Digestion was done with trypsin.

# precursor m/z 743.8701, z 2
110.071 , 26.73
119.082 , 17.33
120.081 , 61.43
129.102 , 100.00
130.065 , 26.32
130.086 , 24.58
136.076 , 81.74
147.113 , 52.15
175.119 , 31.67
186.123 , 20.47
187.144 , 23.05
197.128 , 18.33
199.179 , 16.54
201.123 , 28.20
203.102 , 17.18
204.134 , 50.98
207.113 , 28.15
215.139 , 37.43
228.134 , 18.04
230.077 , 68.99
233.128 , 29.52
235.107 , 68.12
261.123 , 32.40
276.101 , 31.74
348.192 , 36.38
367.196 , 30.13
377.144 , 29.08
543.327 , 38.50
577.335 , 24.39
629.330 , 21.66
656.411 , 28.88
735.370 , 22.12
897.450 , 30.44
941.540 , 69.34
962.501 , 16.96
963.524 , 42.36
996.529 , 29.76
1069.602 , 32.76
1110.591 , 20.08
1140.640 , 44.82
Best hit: DNFFSGKNPLYGK
How sure: 99%
Competing matches: -
Chemical formula: C69H99N17O20
Calculated monoisotopic mass: 1485.7252 Da
Explained intensity: 44%
Cleavages seen: 7 of 12
Measured neutral mass: 1485.726 Da
Peak assignments: imm(F) at 120.081, y_1-H2O+ at 129.102, y_1-NH3+ at 130.086, imm(Y) at 136.076, y_1+ at 147.113, y_2-H2O+ at 186.123, y_2+ at 204.134, b_2+ at 230.077, y_3+ at 367.196, b_3+ at 377.144, y_5+ at 577.335, y_11++ at 629.330, y_9+ at 963.524, y_10+ at 1110.591